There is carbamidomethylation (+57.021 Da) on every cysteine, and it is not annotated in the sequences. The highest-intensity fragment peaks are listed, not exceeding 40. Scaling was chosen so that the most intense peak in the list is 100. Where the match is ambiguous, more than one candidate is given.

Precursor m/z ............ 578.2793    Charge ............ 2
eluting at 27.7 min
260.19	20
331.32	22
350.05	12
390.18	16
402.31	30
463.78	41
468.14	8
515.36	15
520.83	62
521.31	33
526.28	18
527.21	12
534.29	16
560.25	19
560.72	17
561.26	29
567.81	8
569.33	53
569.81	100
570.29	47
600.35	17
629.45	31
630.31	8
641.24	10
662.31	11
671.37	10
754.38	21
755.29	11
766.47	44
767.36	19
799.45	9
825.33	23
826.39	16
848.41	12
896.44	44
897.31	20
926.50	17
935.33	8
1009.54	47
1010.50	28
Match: DNCHNIAAIK, 0.99
Modifications: only the fixed ones
Formula: C47H78N16O16S
Calculated mass: 1154.5502 Da
Mass error: -5.4 ppm
Source protein: Uncharacterized protein (AB1Y20_001335, A0AB34K7X1)
Residues: 187-196
Organism: Prymnesium parvum
Neutral mass: 1154.544 Da
Assignments: 260.19 [y2], 331.32 [y3], 390.18 [b3], 402.31 [y4], 463.78 [y8^2+], 515.36 [y5], 520.83 [y9^2+], 527.21 [b4], 569.33 [parent-H2O^2+], 629.45 [y6], 630.31 [y6 M+1], 641.24 [b5], 754.38 [b6], 755.29 [b6 M+1], 766.47 [y7], 767.36 [y7 M+1], 825.33 [b7], 896.44 [b8], 897.31 [b8 M+1], 926.50 [y8], 1009.54 [b9], 1010.50 [b9 M+1]

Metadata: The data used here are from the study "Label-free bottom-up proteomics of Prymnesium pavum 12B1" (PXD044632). Taxonomy: Prymnesium parvum. Sample details: strain: 12B1; material: lyophilized cell pellet; extract: tryptic peptides (urea/SDS lysate). Digestion: trypsin. The spectra come from Orbitrap Fusion, and fragmentation was by CID. Fragment masses are of low resolution, good to about 0.5 m/z.